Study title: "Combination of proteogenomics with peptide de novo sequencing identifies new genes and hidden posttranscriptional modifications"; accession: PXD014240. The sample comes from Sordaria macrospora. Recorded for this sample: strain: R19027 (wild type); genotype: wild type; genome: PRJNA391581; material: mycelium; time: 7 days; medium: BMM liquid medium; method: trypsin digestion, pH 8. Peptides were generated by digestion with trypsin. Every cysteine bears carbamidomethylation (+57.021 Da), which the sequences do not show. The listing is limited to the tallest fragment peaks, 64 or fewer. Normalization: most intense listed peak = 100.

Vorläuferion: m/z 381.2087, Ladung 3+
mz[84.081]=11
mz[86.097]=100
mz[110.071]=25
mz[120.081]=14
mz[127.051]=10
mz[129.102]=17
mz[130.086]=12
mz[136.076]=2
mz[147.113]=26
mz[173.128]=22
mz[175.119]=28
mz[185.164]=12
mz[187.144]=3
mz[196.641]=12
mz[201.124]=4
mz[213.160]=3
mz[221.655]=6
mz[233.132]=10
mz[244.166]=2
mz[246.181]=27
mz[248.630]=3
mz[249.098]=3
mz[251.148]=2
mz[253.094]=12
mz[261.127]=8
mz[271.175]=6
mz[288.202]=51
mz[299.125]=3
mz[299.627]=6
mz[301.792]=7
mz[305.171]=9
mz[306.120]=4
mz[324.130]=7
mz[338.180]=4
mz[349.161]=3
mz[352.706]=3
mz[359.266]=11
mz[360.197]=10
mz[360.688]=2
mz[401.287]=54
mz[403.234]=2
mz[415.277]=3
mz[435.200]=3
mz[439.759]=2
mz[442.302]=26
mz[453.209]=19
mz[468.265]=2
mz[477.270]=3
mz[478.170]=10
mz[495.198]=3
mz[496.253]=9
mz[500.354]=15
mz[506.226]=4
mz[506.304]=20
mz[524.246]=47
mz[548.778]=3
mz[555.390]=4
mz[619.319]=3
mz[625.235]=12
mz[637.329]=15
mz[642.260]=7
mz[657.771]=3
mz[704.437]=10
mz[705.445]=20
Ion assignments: 175.119 -> y1 +R; 288.202 -> y2 +L; 401.287 -> y3 +I; 500.354 -> y4 +V; 704.437 -> y6 +GF; 495.198 -> b5; 642.260 -> b6 +F; 271.175 -> y2-NH3; 477.270 -> y8-NH3(2+); 478.170 -> b5-NH3; 625.235 -> b6-NH3; 185.164 -> internal VI-CO; 213.160 -> internal VI; 306.120 -> internal EHG-H2O; 324.130 -> internal EHG; 86.097 -> imm L/I; 110.071 -> imm H; 120.081 -> imm F
Possible sequences:
1. GNEHGFVILR	99%
Calculated mass: 1140.6040 Da
Precursor error: +0.2 ppm
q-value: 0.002
From protein: Phospho-2-dehydro-3-deoxyheptonate aldolase (SMACR_03269, A0A8S9A1B4)
Precursor neutral mass: 1140.604 Da
Apparently also in the isolation window: SLHDAIM(ox)IVK (3+, m/z 381.55): 147.113 -> y1; 201.124 -> b2; 246.181 -> y2; 338.180 -> b3; 359.266 -> y3; 453.209 -> b4; 524.246 -> b5; 637.329 -> b6